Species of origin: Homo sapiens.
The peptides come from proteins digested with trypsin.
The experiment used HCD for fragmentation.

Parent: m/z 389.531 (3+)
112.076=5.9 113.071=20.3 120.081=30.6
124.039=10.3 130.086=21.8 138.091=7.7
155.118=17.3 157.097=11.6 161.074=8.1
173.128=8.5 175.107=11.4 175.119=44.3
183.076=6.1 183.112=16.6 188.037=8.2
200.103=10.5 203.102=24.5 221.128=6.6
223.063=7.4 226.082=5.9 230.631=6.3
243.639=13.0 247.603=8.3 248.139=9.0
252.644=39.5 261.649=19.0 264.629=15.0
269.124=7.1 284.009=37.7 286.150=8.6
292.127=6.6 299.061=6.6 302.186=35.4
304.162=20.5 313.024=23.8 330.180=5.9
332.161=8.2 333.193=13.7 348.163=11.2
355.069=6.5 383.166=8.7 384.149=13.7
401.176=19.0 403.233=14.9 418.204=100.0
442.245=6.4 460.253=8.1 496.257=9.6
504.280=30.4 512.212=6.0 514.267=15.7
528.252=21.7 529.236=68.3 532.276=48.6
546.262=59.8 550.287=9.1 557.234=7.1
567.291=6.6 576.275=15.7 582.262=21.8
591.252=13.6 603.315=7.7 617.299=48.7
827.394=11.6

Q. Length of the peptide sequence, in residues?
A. A total of 10 residues.

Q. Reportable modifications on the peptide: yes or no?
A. No, nothing to report.

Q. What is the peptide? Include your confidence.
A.
* TTFTVAQNER - secure

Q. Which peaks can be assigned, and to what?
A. Imm-F = 120.08 | a2 = 175.11 | y1 = 175.12 | internal AQ = 200.10 | b2 = 203.10 | y4-H2O++ = 264.63 | y2-H2O = 286.15 | y2 = 304.16 | b3-H2O = 332.16 | y3-NH3 = 401.18 | y3 = 418.20 | y4-H2O = 528.25 | y4-NH3 = 529.24 | b5-H2O = 532.28 | y4 = 546.26 | b5 = 550.29 | b6-H2O = 603.32 | y5 = 617.30

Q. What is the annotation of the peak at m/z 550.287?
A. The m/z 550.287 peak is b5, meaning the first 5 residues (TTFTV), charge 1+.

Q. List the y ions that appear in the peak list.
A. y1, y2, y3, y4 and y5.

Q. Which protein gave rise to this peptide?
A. Sulfotransferase 1A1 (SULT1A1, P50225), residues 266 to 275; it is shared, with other genes numbering 3.